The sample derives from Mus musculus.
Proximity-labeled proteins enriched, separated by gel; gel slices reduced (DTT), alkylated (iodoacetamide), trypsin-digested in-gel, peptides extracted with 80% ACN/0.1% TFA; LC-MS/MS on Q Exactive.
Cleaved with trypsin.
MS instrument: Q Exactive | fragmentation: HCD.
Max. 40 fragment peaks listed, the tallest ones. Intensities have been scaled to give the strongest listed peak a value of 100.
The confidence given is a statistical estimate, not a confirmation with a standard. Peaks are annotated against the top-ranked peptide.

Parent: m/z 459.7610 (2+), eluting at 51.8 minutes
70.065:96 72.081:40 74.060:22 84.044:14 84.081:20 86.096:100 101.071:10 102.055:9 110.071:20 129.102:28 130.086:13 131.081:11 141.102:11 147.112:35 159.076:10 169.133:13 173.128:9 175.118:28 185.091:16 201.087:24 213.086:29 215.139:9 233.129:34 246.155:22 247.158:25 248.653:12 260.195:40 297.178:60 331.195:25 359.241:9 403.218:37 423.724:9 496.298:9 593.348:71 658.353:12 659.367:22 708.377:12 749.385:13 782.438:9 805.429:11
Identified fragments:
m/z 175.12: y1
m/z 359.24: y3
m/z 496.30: y4
m/z 248.65: y4++
m/z 593.35: y5
m/z 297.18: y5++
m/z 708.38: y6
m/z 805.43: y7
m/z 403.22: y7++
m/z 185.09: internal PD-CO
m/z 213.09: internal PD
m/z 70.07: imm. P
m/z 86.10: imm. L/I
m/z 110.07: imm. H
ID: IPDPHALR
How sure: 0.99
Runners-up: n/a
Elemental formula: C41H67N13O11 | Monoisotopic mass: 917.5083 Da | Error: -0.9 ppm | Matched intensity: 51% | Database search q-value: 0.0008 | Source protein: Oxaloacetate tautomerase FAHD1, mitochondrial (Fahd1, Q8R0F8) | Species: Mus musculus | Precursor neutral mass: 917.507 Da | Order taken from the database: A6-L7